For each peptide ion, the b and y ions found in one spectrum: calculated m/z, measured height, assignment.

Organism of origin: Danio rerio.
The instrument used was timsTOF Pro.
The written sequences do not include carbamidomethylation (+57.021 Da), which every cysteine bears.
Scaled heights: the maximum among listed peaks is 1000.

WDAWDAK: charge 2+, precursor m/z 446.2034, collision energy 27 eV
218.150: 794 [y2+]
302.114: 384 [b2+]
333.177: 1000 [y3+]
373.151: 897 [b3+]
519.256: 384 [y4+]
559.230: 178 [b4+]
590.293: 356 [y5+]
705.320: 541 [y6+]

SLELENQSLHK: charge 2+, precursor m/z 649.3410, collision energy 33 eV
201.123: 172 [b2+]
284.172: 394 [y2+]
330.166: 843 [b3+]
397.256: 247 [y3+]
443.250: 222 [b4+]
484.288: 535 [y4+]
572.293: 591 [b5+]
612.346: 308 [y5+]
686.336: 237 [b6+]
726.389: 854 [y6+]
814.394: 101 [b7+]
855.432: 1000 [y7+]
901.426: 45 [b8+]
968.516: 460 [y8+]
1097.559: 222 [y9+]
1151.569: 278 [b10+]

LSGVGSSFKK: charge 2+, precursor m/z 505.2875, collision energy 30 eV
201.123: 439 [b2+]
258.145: 93 [b3+]
275.208: 477 [y2+]
357.213: 215 [b4+]
422.276: 103 [y3+]
509.308: 402 [y4+]
596.340: 411 [y5+]
653.362: 1000 [y6+]
752.430: 374 [y7+]
809.452: 505 [y8+]
896.484: 477 [y9+]

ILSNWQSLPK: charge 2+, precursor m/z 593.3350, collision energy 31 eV
244.166: 983 [y2+]
314.207: 746 [b3+]
357.250: 525 [y3+]
428.250: 458 [b4+]
444.282: 695 [y4+]
572.340: 780 [y5+]
614.330: 373 [b5+]
742.388: 356 [b6+]
758.420: 441 [y6+]
829.420: 695 [b7+]
872.462: 695 [y7+]
942.504: 1000 [b8+]
959.495: 915 [y8+]
1072.579: 763 [y9+]

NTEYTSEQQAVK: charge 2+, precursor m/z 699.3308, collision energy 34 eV
445.277: 105 [y4+]
508.204: 860 [b4+]
573.336: 105 [y5+]
609.251: 1000 [b5+]
702.378: 512 [y6+]
789.410: 360 [y7+]
890.458: 267 [y8+]
1053.521: 244 [y9+]
1182.564: 105 [y10+]

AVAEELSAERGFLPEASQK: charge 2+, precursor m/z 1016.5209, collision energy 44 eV
242.150: 285 [b3+]
275.171: 69 [y2+]
362.203: 389 [y3+]
371.193: 292 [b4+]
433.241: 278 [y4+]
500.235: 292 [b5+]
562.283: 250 [y5+]
613.319: 312 [b6+]
659.336: 1000 [y6+]
700.351: 194 [b7+]
772.420: 160 [y7+]
900.431: 76 [b9+]
919.488: 222 [y8+]
976.510: 319 [y9+]
1056.532: 167 [b10+]
1261.654: 62 [y11+]
1373.706: 83 [b13+]
1419.723: 62 [y13+]

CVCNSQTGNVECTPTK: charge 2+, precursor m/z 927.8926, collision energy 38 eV
260.106: 825 [b2+]
345.213: 1000 [y3+]
420.137: 433 [b3+]
446.261: 773 [y4+]
534.180: 670 [b4+]
606.292: 186 [y5+]
621.212: 392 [b5+]
735.334: 505 [y6+]
749.271: 485 [b6+]
834.403: 392 [y7+]
850.318: 526 [b7+]
907.340: 206 [b8+]
948.445: 454 [y8+]
1005.467: 443 [y9+]
1021.383: 237 [b9+]
1106.515: 227 [y10+]
1120.451: 299 [b10+]
1234.573: 392 [y11+]
1249.494: 103 [b11+]
1321.605: 371 [y12+]
1435.648: 93 [y13+]
1595.679: 186 [y14+]

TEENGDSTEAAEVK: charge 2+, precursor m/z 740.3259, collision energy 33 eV
231.098: 754 [b2+]
246.181: 754 [y2+]
360.140: 803 [b3+]
375.224: 885 [y3+]
446.261: 574 [y4+]
474.183: 656 [b4+]
517.298: 1000 [y5+]
531.205: 721 [b5+]
646.231: 410 [b6+]
646.341: 148 [y6+]
747.388: 295 [y7+]
834.420: 492 [y8+]
949.447: 312 [y9+]
963.354: 377 [b9+]
1006.469: 508 [y10+]
1034.391: 312 [b10+]
1120.512: 328 [y11+]
1249.554: 639 [y12+]

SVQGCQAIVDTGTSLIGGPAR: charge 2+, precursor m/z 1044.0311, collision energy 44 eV
315.166: 208 [b3+]
343.209: 464 [y3+]
372.188: 72 [b4+]
400.230: 528 [y4+]
457.252: 1000 [y5+]
532.218: 240 [b5+]
570.336: 632 [y6+]
660.277: 296 [b6+]
683.420: 824 [y7+]
731.314: 376 [b7+]
770.452: 512 [y8+]
844.398: 848 [b8+]
871.500: 296 [y9+]
928.521: 568 [y10+]
943.467: 712 [b9+]
1029.569: 256 [y11+]
1058.494: 240 [b10+]
1144.596: 504 [y12+]
1159.541: 248 [b11+]
1216.563: 176 [b12+]
1243.664: 272 [y13+]
1356.748: 312 [y14+]
1427.785: 72 [y15+]